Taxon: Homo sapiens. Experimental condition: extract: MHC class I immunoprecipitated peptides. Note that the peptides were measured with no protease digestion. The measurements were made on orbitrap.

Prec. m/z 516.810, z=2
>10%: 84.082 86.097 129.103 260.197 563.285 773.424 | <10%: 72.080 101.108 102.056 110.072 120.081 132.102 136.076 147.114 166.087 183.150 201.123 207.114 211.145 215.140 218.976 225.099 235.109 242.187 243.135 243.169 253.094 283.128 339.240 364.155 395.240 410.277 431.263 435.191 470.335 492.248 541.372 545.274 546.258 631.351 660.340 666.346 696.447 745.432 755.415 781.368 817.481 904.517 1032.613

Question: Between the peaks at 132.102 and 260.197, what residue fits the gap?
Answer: The residue mass of lysine (K) is 128.095, which matches the gap of 128.095.

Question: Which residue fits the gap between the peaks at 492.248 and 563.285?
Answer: They sit 71.037 apart, and that matches alanine (A) (residue mass 71.037).

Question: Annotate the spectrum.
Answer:
- y1 +L, 132.10
- y2 +K, 260.20
- y4 +PI, 470.34
- y5 +A, 541.37
- y7 +FE, 817.48
- y8 +S, 904.52
- b4, 492.25
- b5 +A, 563.29
- b6 +P, 660.34
- b7 +I, 773.42
- y2-18, 242.19
- y2-17, 243.17
- b5-18, 545.27
- b5-17, 546.26
- b7-18, 755.42
- a1, 101.11
- a7, 745.43
- parent, 1032.61
- internal PIK, 339.24
- internal APIK, 410.28
- internal SFEA, 435.19
- immonium K-17, 84.08
- immonium L/I, 86.10
- immonium E, 102.06
- immonium F, 120.08

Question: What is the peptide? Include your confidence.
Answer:
1. KSFEAPIKL (almost certain)

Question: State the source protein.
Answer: Signal peptide peptidase (HM13, Q8TCT9), residues 234 to 242.

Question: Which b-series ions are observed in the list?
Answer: b4, b5, b6 and b7.

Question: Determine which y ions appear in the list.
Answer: y1, y2, y4, y5, y7 and y8.